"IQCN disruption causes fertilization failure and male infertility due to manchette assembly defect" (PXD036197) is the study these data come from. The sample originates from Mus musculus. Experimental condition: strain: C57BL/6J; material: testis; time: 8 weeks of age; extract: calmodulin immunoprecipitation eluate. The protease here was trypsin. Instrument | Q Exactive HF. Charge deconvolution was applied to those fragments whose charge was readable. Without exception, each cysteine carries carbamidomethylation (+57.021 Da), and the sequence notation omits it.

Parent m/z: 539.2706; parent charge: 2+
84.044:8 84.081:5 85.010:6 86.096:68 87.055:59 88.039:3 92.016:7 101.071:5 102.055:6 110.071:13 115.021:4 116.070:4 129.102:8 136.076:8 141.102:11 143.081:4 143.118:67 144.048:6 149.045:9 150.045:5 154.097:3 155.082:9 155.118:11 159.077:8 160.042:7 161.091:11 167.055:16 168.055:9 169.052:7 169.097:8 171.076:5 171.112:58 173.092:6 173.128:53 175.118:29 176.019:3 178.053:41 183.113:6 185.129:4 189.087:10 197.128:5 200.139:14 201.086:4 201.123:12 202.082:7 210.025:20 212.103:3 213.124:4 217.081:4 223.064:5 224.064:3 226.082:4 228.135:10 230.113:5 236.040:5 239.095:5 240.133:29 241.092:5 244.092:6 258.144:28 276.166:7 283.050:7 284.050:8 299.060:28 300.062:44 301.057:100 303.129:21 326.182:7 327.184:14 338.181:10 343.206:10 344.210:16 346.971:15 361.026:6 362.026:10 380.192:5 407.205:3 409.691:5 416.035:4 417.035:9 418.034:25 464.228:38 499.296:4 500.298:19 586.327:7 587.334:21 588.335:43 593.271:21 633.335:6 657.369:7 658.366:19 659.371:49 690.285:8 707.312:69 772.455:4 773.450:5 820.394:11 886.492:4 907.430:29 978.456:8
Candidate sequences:
- VASINEGMTR: firm
Modified residues: none; Chemical formula: C43H76N14O16S; Calculated monoisotopic mass: 1076.5284 Da; Bond coverage: 9 of 9; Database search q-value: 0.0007; From protein: Piwi-like protein 1 (Piwil1, Q9JMB7); Organism: Mus musculus; Specificity: one end was not made by the enzyme; Residues the ladder does not order: none
Peak identities:
  84.044 imm E-H2O
  86.096 imm L/I
  87.055 imm N
  102.055 imm E
  143.118 a2
  171.112 b2
  175.118 y1
  240.133 b3-H2O
  258.144 b3
  276.166 y2
  407.205 y3
  464.228 y4
  593.271 y5
  690.285 y6-NH3
  707.312 y6
  820.394 y7
  907.430 y8
  978.456 y9